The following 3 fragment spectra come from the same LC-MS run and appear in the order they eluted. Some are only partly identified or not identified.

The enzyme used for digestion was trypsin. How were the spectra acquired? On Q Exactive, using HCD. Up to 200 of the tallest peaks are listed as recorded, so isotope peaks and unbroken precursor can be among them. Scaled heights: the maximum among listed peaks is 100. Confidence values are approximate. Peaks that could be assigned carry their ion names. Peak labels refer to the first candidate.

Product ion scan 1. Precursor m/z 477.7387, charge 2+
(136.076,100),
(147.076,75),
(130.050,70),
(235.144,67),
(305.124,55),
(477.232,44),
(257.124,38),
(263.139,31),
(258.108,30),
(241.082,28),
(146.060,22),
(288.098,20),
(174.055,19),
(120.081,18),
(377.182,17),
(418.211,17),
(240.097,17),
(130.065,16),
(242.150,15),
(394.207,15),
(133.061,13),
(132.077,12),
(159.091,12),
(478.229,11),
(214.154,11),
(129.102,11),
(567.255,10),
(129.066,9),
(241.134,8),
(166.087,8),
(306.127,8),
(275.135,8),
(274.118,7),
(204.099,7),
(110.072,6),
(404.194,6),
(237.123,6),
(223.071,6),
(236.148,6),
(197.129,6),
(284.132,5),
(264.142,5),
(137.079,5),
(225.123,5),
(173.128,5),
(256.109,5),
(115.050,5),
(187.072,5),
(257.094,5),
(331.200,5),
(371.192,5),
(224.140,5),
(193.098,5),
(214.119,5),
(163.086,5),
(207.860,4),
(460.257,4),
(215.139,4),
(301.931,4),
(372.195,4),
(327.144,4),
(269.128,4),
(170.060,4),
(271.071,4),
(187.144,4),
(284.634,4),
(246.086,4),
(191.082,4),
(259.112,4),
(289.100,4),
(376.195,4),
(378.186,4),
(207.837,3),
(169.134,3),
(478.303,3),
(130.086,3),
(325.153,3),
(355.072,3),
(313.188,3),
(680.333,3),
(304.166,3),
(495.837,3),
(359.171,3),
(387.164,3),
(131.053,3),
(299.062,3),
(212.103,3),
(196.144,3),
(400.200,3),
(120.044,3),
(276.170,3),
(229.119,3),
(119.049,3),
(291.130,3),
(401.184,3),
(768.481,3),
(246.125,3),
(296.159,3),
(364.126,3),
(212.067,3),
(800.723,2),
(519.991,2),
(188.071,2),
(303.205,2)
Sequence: no reliable match

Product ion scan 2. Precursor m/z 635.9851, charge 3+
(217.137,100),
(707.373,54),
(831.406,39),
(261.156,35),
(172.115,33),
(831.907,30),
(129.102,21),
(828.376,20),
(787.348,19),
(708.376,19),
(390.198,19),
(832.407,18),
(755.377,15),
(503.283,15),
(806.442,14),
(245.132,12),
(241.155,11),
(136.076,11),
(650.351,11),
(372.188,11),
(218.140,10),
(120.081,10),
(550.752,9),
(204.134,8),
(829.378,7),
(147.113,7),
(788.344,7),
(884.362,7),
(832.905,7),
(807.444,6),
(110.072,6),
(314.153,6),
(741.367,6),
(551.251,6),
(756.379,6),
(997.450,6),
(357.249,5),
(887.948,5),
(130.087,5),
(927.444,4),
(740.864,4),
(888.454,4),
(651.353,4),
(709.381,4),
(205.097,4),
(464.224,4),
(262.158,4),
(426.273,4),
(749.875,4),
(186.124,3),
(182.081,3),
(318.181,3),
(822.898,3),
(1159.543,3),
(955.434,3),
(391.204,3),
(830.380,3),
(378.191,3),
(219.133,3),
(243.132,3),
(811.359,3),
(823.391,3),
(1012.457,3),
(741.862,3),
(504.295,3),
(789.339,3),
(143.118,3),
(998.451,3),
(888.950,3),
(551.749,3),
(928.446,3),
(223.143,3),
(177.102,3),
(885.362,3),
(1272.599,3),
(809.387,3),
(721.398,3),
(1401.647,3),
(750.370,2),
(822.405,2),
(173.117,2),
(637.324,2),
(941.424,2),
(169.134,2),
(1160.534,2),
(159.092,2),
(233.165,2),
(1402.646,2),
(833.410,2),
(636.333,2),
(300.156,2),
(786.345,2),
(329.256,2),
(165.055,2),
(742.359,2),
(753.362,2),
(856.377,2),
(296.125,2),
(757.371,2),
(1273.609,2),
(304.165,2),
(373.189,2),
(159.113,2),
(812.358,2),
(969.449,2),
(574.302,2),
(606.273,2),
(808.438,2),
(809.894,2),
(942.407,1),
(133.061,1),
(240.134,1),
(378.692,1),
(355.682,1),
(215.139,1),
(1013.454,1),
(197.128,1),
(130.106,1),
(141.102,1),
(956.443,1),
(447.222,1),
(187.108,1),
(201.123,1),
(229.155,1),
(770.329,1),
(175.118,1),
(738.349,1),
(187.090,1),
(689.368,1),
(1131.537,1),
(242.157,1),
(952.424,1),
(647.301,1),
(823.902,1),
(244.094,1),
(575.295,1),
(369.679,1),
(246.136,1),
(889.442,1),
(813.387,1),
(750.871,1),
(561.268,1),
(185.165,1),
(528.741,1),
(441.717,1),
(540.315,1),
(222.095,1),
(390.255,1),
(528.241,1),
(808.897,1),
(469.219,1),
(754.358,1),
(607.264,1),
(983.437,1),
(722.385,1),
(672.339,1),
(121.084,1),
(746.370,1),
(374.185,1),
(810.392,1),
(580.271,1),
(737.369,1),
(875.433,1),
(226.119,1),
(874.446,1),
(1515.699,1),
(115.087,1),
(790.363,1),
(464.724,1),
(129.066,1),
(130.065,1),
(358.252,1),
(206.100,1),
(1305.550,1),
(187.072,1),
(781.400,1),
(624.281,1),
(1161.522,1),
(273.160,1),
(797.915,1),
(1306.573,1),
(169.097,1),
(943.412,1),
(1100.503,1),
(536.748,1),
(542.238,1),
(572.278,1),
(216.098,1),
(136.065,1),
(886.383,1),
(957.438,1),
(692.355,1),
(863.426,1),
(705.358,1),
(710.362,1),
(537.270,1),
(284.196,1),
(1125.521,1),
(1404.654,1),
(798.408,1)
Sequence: not identified

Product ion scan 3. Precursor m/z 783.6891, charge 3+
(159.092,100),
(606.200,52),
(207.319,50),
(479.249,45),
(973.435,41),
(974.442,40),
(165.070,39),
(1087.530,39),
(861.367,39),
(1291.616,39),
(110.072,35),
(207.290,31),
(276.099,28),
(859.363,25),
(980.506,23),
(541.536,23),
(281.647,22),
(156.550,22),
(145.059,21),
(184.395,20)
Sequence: no peptide assigned